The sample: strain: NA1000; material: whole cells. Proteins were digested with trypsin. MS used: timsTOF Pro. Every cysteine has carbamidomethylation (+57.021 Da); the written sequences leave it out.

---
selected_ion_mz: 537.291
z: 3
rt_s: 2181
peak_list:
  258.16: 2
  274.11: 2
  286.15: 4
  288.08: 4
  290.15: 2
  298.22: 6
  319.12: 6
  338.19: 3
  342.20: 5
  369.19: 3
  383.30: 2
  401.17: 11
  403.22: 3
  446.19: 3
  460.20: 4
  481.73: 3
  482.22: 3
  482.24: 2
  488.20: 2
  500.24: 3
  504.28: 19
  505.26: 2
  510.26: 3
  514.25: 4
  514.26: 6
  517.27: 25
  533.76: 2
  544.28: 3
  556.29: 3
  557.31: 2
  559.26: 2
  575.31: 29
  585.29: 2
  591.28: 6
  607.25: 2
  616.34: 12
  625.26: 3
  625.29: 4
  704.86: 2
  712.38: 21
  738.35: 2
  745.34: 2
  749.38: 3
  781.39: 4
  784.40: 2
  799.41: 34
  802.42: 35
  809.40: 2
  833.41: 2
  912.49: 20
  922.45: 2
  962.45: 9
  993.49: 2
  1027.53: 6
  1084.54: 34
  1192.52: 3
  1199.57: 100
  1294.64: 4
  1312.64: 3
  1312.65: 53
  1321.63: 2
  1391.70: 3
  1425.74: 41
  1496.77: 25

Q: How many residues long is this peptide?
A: Residues: 15.

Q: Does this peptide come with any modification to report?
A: None to report.

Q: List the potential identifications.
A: IALIDGDISHATLDR, 0.99

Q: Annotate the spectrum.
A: 290.15 y2 | 298.22 b3 | 338.19 internal ISH | 342.20 internal LID | 401.17 internal IDGD | 504.28 y4 | 514.26 y9^2+ | 557.31 y5-H2O | 575.31 y5 | 591.28 y11-H2O^2+ | 704.86 y13-NH3^2+ | 712.38 y6 | 781.39 y7-H2O | 799.41 y7 | 912.49 y8 | 1027.53 y9 | 1084.54 y10 | 1199.57 y11 | 1294.64 y12-H2O | 1312.65 y12 | 1425.74 y13 | 1496.77 y14
Likely also present: ICWVGLGDR, 2+, precursor 538.27. Ions: 460.20 b3 | 517.27 y5 | 616.34 y6 | 802.42 y7 | 962.45 y8